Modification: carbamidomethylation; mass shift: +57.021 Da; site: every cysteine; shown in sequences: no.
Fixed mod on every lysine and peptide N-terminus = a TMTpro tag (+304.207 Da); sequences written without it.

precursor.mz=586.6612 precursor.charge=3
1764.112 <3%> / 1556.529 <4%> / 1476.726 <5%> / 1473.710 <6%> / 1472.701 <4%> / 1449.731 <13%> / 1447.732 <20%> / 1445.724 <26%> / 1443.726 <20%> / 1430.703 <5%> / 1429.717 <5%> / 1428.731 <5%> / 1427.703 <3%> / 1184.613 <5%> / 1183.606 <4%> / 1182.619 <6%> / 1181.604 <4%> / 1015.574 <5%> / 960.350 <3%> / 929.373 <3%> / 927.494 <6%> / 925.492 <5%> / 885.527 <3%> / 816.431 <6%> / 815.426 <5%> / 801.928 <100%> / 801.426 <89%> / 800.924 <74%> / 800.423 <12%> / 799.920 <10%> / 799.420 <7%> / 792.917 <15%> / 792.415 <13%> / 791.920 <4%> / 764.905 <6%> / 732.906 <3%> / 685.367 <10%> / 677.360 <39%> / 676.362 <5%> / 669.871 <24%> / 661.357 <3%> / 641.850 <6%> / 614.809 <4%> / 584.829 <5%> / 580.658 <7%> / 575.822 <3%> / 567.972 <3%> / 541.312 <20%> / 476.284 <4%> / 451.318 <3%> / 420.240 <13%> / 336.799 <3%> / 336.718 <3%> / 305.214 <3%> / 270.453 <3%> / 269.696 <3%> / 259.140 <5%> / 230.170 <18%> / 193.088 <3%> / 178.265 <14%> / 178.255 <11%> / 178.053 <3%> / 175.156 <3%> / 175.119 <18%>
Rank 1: N[Deamidated]NKDSNSLTR (prob. 99%)
Modifications: deamidation on N1; Calculated monoisotopic mass: 1756.9565 Da; Error: +3.0 ppm; Intensity explained: 22%; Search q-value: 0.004; From protein: Fibrinogen alpha chain (Fga, E9PV24); Location: 99-108; Neutral mass: 1756.962 Da
Peak identities:
- 175.119: y1
- 476.284: y4
- 677.360: y6
- 669.871: y9²⁺
- 420.240: b1
- 541.312: b4²⁺
- 584.829: b5²⁺
- 641.850: b6²⁺
- 685.367: b7²⁺
- 259.140: y2-NH3
- 661.357: y9-NH3²⁺
- 575.822: b5-H2O²⁺
- 676.362: b7-H2O²⁺
- 732.906: b8-H2O²⁺
- 580.658: prec-H2O³⁺
- 305.214: intact tag

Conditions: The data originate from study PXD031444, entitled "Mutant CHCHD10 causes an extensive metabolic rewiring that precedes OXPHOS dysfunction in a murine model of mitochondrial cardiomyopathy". The sample was obtained from Mus musculus. The sample: material: heart. Protease: trypsin. Spectra were recorded on Orbitrap Fusion Lumos using HCD fragmentation.